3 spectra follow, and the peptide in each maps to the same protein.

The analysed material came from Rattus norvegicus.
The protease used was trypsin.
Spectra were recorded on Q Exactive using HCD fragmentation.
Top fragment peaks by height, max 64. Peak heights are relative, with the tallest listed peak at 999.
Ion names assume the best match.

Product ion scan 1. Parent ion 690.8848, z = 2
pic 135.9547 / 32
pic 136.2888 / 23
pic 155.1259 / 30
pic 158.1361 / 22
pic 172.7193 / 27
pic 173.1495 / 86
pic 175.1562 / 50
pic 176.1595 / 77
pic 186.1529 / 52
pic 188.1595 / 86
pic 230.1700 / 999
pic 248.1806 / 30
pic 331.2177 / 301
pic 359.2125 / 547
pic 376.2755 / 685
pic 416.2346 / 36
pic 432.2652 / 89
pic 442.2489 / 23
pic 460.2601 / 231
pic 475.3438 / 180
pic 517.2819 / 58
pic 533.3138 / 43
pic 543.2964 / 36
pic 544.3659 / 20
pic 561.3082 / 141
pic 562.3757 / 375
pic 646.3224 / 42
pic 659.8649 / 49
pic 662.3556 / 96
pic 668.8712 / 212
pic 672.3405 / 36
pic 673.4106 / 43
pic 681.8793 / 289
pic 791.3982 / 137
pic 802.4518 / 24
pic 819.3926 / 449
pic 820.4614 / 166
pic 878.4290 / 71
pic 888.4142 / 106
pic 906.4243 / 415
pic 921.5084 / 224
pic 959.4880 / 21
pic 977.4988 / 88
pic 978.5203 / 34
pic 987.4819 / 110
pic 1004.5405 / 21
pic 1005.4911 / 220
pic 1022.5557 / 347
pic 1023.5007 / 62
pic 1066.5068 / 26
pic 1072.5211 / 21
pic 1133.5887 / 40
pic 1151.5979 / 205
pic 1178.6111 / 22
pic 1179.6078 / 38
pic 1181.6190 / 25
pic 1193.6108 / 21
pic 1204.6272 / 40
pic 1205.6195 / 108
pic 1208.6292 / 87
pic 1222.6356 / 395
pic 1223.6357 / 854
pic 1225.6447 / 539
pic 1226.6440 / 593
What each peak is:
| m/z | ion |
|---|---|
| 376.28 | y1 +K[+229.1629] |
| 475.34 | y2 +V |
| 562.38 | y3 +S |
| 820.46 | y5 +EE |
| 921.51 | y6 +T |
| 1022.56 | y7 +T |
| 359.21 | b1 +[+229.1629]-E |
| 460.26 | b2 +T |
| 561.31 | b3 +T |
| 819.39 | b5 +EE |
| 906.42 | b6 +S |
| 1005.49 | b7 +V |
| 544.37 | y3-H2O |
| 673.41 | y4-H2O |
| 802.45 | y5-H2O |
| 1004.54 | y7-H2O |
| 442.25 | b2-H2O |
| 543.30 | b3-H2O |
| 672.34 | b4-H2O |
| 888.41 | b6-H2O |
| 987.48 | b7-H2O |
| 331.22 | a1 |
| 432.27 | a2 |
| 533.31 | a3 |
| 791.40 | a5 |
| 878.43 | a6 |
| 977.50 | a7 |
| 681.88 | p-H2O^2 |
| 230.17 | whole tag |
Best match: [+229.1629]-ETTEESVK[+229.1629]
P(correct): 99%
Runners-up: none

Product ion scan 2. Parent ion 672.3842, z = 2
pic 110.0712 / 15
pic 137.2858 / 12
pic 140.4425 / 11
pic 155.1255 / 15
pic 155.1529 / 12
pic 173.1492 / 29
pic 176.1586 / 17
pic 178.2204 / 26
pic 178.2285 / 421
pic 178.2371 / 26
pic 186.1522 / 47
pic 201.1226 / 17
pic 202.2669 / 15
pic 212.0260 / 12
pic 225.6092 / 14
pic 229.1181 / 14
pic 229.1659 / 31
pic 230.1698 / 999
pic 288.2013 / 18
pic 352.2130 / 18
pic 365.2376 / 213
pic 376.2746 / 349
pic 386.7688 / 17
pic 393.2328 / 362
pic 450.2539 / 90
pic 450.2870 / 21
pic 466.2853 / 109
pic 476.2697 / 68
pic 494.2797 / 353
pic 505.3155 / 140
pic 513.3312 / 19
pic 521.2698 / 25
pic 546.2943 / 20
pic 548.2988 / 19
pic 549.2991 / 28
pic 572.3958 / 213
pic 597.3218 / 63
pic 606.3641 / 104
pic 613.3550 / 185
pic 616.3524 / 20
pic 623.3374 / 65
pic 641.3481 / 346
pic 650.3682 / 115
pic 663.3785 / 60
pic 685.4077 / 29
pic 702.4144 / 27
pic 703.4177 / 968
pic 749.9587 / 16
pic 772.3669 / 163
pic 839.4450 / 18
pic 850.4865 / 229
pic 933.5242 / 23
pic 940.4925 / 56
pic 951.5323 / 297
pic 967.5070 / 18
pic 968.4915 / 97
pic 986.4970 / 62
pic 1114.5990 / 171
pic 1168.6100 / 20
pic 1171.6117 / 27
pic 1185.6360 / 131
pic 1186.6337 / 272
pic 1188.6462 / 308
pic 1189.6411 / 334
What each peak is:
| m/z | ion |
|---|---|
| 376.27 | y1 +K[+229.1629] |
| 505.32 | y2 +E |
| 606.36 | y3 +T |
| 703.42 | y4 +P |
| 352.21 | y4^2 |
| 850.49 | y5 +F |
| 951.53 | y6 +T |
| 476.27 | y6^2 |
| 393.23 | b1 +[+229.1629]-Y |
| 494.28 | b2 +T |
| 641.35 | b3 +F |
| 839.45 | b5 +PT |
| 968.49 | b6 +E |
| 685.41 | y4-H2O |
| 933.52 | y6-H2O |
| 623.34 | b3-H2O |
| 365.24 | a1 |
| 466.29 | a2 |
| 613.36 | a3 |
| 940.49 | a6 |
| 663.38 | p-H2O^2 |
| 230.17 | whole tag |
Best match: [+229.1629]-YTFPTEK[+229.1629]
P(correct): 99%
Runners-up: none

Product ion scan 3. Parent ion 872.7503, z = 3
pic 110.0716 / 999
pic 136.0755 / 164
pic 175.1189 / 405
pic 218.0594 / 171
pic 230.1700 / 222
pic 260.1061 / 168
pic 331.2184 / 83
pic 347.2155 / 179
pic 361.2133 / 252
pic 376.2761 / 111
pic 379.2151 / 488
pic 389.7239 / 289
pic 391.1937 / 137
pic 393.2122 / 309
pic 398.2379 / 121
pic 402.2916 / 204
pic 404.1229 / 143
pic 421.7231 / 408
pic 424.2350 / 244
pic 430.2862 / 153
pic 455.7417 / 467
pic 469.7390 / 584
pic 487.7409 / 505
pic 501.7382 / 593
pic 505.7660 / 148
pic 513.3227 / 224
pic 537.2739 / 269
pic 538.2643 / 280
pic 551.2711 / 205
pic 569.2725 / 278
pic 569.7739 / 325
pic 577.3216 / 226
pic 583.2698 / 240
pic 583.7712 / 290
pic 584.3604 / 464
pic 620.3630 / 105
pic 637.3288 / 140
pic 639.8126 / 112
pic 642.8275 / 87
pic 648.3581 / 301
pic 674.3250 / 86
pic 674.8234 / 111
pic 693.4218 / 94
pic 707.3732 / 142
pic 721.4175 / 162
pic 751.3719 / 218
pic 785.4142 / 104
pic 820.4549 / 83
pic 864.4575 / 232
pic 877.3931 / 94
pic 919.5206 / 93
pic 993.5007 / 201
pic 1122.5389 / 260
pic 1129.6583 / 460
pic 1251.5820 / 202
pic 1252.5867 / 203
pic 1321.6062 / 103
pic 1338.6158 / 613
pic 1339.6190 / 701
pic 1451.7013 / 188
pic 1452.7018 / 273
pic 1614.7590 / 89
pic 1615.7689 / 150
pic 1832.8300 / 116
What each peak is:
| m/z | ion |
|---|---|
| 175.12 | y1 +R |
| 391.19 | y3 +SE |
| 538.26 | y4 +F |
| 637.33 | y5 +V |
| 751.37 | y6 +N |
| 864.46 | y7 +L |
| 993.50 | y8 +E |
| 1122.54 | y9 +E |
| 1251.58 | y10 +E |
| 1338.62 | y11 +S |
| 1451.70 | y12 +L |
| 1614.76 | y13 +Y |
| 331.22 | b1 +[+229.1629]-T |
| 430.29 | b2 +V |
| 577.32 | b3 +M[+15.9949] |
| 648.36 | b4 +A |
| 785.41 | b5 +H |
| 393.21 | b5^2 |
| 421.72 | b6^2 +G |
| 501.74 | b7^2 +C[+57.0215] |
| 583.27 | b8^2 +Y |
| 639.81 | b9^2 +L |
| 513.32 | b3-CH4SO |
| 584.36 | b4-CH4SO |
| 721.42 | b5-CH4SO |
| 674.33 | b10-H2O^2 |
| 402.29 | a2 |
| 620.36 | a4 |
| 218.06 | internal GC[+57.0215] |
| 110.07 | imm. H |
| 136.08 | imm. Y |
| 230.17 | whole tag |
| 583.77 | b8^2 isotope |
| 674.82 | b10-H2O^2 isotope |
| 1252.59 | y10 isotope |
| 1339.62 | y11 isotope |
| 1452.70 | y12 isotope |
| 1615.77 | y13 isotope |
Best match: [+229.1629]-TVM[+15.9949]AHGC[+57.0215]YLSEEELNVFSER
P(correct): 99%
Runners-up: none

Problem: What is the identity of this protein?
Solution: Guanine deaminase (Gda, Q9WTT6).

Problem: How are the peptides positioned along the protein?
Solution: YTFPTEK (106-112), ETTEESVK (182-189), TVMAHGCYLSEEELNVFSER (275-294).

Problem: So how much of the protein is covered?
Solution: Together they cover 35 out of 454 residues (8%).